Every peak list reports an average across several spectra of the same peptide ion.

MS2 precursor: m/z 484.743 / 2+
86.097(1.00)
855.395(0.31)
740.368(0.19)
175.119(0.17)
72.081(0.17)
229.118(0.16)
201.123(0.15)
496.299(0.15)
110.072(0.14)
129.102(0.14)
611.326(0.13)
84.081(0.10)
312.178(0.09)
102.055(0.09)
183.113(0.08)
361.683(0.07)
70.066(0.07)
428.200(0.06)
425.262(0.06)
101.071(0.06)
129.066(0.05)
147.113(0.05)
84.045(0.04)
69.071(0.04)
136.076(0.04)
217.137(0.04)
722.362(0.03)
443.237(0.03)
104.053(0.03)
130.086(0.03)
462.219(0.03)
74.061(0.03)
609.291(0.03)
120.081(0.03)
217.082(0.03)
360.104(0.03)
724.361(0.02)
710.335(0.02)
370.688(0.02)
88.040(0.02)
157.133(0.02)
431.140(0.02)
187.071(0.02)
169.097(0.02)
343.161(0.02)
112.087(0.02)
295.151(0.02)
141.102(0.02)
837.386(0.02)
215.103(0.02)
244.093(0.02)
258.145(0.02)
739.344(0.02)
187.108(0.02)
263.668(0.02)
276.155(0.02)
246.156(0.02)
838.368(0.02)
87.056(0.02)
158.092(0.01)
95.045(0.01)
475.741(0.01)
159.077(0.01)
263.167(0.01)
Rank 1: IDEDAIHR, 99%
Calculated monoisotopic mass: 967.4723 Da
Matched intensity: 70%
Protein match: Amino-acid acetyltransferase (argA, P0A6C5)
Order taken from the database: none
Ion assignments:
86.097(1.00) immonium L/I
855.395(0.31) y7+
740.368(0.19) y6+
175.119(0.17) y1+
72.081(0.17) unknown
229.118(0.16) b2+
201.123(0.15) a2+
496.299(0.15) y4+
110.072(0.14) immonium H
129.102(0.14) unknown
611.326(0.13) y5+
84.081(0.10) unknown
312.178(0.09) y2+
102.055(0.09) immonium E
183.113(0.08) unknown
361.683(0.07) y6-H2O++
70.066(0.07) unknown
428.200(0.06) y7++
425.262(0.06) y3+
101.071(0.06) unknown
129.066(0.05) unknown
147.113(0.05) unknown
84.045(0.04) immonium E-H2O
69.071(0.04) unknown
136.076(0.04) unknown
217.137(0.04) unknown
722.362(0.03) y6-H2O+
443.237(0.03) unknown
104.053(0.03) unknown
130.086(0.03) unknown
462.219(0.03) unknown
74.061(0.03) unknown
609.291(0.03) unknown
120.081(0.03) unknown
217.082(0.03) unknown
360.104(0.03) internal DED
724.361(0.02) unknown
710.335(0.02) unknown
370.688(0.02) y6++
88.040(0.02) immonium D
157.133(0.02) unknown
431.140(0.02) internal DEDA
187.071(0.02) internal DA
169.097(0.02) unknown
343.161(0.02) unknown
112.087(0.02) immonium R-NH3
295.151(0.02) y2-NH3+
141.102(0.02) unknown
837.386(0.02) y7-H2O+
215.103(0.02) unknown
244.093(0.02) unknown
258.145(0.02) unknown
739.344(0.02) unknown
187.108(0.02) unknown
263.668(0.02) unknown
276.155(0.02) unknown
246.156(0.02) unknown
838.368(0.02) y7-NH3+
87.056(0.02) unknown
158.092(0.01) y1-NH3+
95.045(0.01) unknown
475.741(0.01) precursor-H2O++
159.077(0.01) internal DA-CO
263.167(0.01) unknown

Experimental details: The sample was obtained from Escherichia coli. The method of fragmentation was HCD.